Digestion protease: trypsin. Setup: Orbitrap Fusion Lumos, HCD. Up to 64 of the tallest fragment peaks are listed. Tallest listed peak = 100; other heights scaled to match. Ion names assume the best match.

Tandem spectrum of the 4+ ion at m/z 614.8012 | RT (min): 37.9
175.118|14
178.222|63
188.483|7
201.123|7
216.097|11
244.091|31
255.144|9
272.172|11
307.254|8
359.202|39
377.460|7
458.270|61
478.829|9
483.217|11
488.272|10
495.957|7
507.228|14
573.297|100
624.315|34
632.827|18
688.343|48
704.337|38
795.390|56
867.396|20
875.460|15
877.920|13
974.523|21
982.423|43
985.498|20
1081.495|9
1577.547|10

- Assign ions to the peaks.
  175.118 = y1, 216.097 = int. DQ-28, 244.091 = int. DQ, 255.144 = y2-17, 272.172 = y2, 359.202 = y3, 458.270 = y4, 573.297 = y5, 624.315 = b12^2, 688.343 = b13^2, 704.337 = y6, 795.390 = b15^2, 867.396 = y7, 875.460 = b8, 974.523 = b9, 982.423 = y8, 1081.495 = y9

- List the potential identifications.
  KKGGEVEFVSADQVDYMDVSPR (near certain)

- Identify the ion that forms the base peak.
  m/z 573.297 corresponds to y5, i.e. the last 5 residues (DVSPR), charge 1+.

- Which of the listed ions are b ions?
  b8, b9, b12, b13 and b15.

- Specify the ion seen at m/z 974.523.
  The annotation at m/z 974.523 is b9, which stands for the first 9 residues (KKGGEVEFV), charge 1+.

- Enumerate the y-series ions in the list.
  y1, y2, y3, y4, y5, y6, y7, y8 and y9.